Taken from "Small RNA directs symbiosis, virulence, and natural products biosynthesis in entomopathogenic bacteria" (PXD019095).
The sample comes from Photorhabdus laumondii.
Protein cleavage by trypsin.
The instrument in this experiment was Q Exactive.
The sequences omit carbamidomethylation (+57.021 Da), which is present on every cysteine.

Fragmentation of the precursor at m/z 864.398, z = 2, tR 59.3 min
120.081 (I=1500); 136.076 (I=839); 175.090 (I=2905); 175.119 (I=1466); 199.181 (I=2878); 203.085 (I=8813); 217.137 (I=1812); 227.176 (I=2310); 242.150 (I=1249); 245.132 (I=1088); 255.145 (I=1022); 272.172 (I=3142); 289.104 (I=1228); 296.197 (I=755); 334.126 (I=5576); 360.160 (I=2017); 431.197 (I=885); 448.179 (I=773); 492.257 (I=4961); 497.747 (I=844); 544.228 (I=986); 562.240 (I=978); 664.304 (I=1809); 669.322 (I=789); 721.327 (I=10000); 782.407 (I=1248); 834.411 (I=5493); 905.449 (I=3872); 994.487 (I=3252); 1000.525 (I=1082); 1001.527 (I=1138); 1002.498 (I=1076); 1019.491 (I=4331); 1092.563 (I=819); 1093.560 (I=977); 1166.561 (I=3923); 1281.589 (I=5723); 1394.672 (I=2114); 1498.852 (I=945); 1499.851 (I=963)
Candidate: MAMLDFNAIGGDGYPR (confidence 99%)
Elemental formula: C75H114N20O23S2 | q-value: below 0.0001 | From protein: Bifunctional UDP-sugar hydrolase/5'-nucleotidase (ushA, A0A6L9JNR9) | Observed mass: 1726.781 Da | Residues the ladder does not order: M1-A2, G11-D12, G13-Y14
Peaks accounted for: 721.327 is y7, 203.085 is b2, 1281.589 is y12, 334.126 is b3, 834.411 is y8, 492.257 is y4, 1019.491 is y10, 1166.561 is y11, 905.449 is y9, 272.172 is y2, 175.090 is a2, 1394.672 is y13, 360.160 is internal MLD, 217.137 is internal ML-CO, 664.304 is y6, 120.081 is Imm-F, 175.119 is y1, 242.150 is internal AIG, 245.132 is internal ML, 255.145 is y2-NH3, 544.228 is b5-H2O, 562.240 is b5, 431.197 is internal AMLD, 136.076 is Imm-Y, 448.179 is internal DFNA